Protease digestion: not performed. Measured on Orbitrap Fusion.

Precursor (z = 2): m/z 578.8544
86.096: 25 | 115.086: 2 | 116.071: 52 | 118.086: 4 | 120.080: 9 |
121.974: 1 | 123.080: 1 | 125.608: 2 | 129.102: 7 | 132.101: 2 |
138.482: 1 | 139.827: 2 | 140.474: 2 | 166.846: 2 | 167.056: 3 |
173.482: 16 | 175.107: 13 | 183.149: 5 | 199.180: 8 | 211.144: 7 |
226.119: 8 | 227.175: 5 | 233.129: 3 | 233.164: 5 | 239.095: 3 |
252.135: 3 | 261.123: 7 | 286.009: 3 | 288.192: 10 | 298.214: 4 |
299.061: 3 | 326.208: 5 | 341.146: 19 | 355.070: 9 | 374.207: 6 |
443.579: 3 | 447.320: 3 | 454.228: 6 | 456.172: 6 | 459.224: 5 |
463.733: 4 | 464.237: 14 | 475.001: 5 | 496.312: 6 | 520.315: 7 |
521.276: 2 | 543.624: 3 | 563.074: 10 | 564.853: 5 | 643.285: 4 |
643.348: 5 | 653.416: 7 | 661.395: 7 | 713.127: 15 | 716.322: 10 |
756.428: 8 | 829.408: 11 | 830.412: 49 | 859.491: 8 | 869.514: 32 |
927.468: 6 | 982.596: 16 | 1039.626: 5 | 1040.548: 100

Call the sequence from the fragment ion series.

The precursor sits at m/z 578.8544 with charge 2+, so the neutral mass is 1155.694 Da.

With water plus a proton (19.018) as the starting point, the y ladder from the C-terminus reads:
y1 118.086: +99.068 = V
y2 175.107: +57.021 = G
y3 288.192: +113.085 = L/I
y 661.395: +373.203 = unidentified residues
y 859.491: +198.096 = tentatively P + T, order unknown
Last y ion to whole peptide (MH+): 297.21 = unidentified residues

b ladder, starting at 1.007 for a proton, read from the N-terminus:
b2 227.175: +226.168 = perhaps L/I + L/I
b3 298.214: +71.039 = A
b5 496.312: +198.098 = tentatively P + T, order unknown
b7 756.428: +260.116 = tentatively L/I + M(+15.99), or P + Y, order unknown
b8 869.514: +113.086 = L/I
b9 982.596: +113.082 = L/I
b10 1039.626: +57.030 = G
MH+ less water exceeds the last b ion by 99.06, corresponding to V

So far the sequence reads [gap 226.168]A[gap 198.098][gap 260.116]LLGV, with masses in place of the unread parts. L = Leu or Ile.

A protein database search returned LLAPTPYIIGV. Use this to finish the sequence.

226.168 = LL (calculated 226.168)
198.098 = PT (calculated 198.100)
260.116 = PY (calculated 260.116)
Peptide mass: 1155.690 Da (calculated).

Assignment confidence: very strong
Assigned peaks: 86.10 -> immonium L/I; 118.09 -> y1; 175.11 -> y2; 199.18 -> a2; 227.18 -> b2; 288.19 -> y3; 298.21 -> b3; 374.21 -> int. PYI; 459.22 -> int. PTPY; 496.31 -> b5; 661.40 -> y6; 756.43 -> b7; 859.49 -> y8; 869.51 -> b8; 982.60 -> b9; 1039.63 -> b10